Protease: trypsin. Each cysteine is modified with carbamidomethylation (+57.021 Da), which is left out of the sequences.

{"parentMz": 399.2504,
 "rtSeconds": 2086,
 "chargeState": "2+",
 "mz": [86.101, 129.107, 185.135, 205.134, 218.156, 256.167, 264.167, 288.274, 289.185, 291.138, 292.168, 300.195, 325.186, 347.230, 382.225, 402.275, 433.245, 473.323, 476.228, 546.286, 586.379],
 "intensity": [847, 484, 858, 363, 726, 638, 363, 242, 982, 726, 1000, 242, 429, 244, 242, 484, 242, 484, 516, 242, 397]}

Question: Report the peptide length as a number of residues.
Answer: Length: 8 residues.

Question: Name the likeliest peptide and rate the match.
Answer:
* NPIALAAK: firm

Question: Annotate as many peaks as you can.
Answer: 218.156 is y2; 256.167 is int ALA; 289.185 is y3; 325.186 is b3; 402.275 is y4; 473.323 is y5; 586.379 is y6

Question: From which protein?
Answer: Uncharacterized protein (EC574_03590, A0A438ZKY1, Helicobacter pylori), residues 61 to 68 (other genes whose proteins hold it: 8).

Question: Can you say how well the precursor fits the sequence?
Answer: The error is +7.0 ppm, given a calculated m/z of 399.2476.